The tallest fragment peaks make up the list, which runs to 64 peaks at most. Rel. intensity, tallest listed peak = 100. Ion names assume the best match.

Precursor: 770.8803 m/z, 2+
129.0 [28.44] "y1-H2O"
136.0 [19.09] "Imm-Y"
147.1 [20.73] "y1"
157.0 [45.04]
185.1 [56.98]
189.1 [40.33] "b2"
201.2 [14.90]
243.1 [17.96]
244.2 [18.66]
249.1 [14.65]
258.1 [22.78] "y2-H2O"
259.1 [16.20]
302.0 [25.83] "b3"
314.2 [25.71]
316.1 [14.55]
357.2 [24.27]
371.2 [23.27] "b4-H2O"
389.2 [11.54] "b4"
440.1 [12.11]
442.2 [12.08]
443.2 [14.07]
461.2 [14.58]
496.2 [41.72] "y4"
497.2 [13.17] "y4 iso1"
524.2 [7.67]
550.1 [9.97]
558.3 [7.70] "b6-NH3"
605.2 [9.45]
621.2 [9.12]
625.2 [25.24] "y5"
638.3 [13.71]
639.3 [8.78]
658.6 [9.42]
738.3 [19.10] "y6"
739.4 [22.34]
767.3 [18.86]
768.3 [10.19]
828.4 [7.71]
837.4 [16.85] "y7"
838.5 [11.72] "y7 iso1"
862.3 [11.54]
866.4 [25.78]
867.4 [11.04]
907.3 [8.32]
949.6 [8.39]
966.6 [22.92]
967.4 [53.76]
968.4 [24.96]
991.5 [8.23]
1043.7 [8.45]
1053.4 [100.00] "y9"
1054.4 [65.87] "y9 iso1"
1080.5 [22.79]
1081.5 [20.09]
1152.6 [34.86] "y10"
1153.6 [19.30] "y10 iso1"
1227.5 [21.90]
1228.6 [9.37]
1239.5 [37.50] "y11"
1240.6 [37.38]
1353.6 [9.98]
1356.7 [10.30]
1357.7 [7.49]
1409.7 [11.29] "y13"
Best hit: MGLSVSEVIEGYEK
P(correct): 99%
Other possibilities: none close
Modified residues: none | Calculated monoisotopic mass: 1539.7491 Da | Mass error: -2.0 ppm | Protein: T-complex protein 1 subunit theta (cct8.L, Q7ZTL5) | Measured neutral mass: 1539.746 Da | Order taken from the database: S6-E7, G11-E13

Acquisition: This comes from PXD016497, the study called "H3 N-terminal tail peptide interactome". The sample was taken from Xenopus laevis. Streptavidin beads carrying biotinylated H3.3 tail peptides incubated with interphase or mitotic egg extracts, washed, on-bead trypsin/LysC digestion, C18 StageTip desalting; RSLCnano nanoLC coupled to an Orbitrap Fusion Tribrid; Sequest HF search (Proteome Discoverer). Digestion: trypsin. Dissociation method: HCD. Expect fragment mass errors of up to 0.5 m/z.